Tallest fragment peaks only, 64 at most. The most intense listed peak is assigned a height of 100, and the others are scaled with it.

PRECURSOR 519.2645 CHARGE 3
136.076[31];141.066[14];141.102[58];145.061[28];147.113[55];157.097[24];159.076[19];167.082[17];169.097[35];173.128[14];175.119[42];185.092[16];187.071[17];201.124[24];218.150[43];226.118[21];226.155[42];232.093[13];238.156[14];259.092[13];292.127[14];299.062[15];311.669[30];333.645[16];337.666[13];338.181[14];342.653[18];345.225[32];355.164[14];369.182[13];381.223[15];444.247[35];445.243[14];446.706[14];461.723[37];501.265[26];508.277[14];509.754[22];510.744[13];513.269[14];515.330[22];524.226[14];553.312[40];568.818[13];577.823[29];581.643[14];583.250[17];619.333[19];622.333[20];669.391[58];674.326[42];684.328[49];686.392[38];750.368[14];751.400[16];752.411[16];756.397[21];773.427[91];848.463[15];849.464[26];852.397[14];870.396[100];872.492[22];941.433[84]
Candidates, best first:
  DSKDHTVSGNGLGIR (very high, 99%)
Mods: none | Chemical formula: C63H106N22O24 | Error: -2.2 ppm | Bonds covered: 7 of 14 | From protein: Protein piccolo (Pclo, Q9QYX7) | Position in protein: 4430-4444 | Protein's organism: Mus musculus | Measured neutral mass: 1554.772 Da | Residues the ladder does not order: D1-H5, G9-N10, G11-L12, G13-I14
Annotation:
175.119,y1
292.127,b5^2
333.645,b6-H2O^2
338.181,internal-HTV
342.653,b6^2
345.225,y3
513.269,precursor-H2O^3
515.330,y5
583.250,b5
686.392,y7
756.397,y8-NH3
773.427,y8
852.397,b8-H2O
870.396,b8
872.492,y9

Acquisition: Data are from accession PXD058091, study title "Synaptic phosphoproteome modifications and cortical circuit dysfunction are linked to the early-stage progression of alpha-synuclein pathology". Sample organism: Mus musculus. Cortex homogenized in ammonium bicarbonate with inhibitors, acetone precipitated, reduced/alkylated (iodoethanol), barocycler trypsin digestion, C18 desalting, PolyMAC phosphopeptide enrichment; nanoLC C18 160-min gradient, Orbitrap Fusion Lumos DDA HCD. Sample details: strain: C57; material: sensorimotor cortex homogenate; treatment: alpha-synuclein preformed fibrils; time: 3 months post-injection; extract: phosphopeptide enrichment (PolyMAC). Cleavage enzyme: trypsin. Spectra from Orbitrap Fusion Lumos, fragmentation method HCD.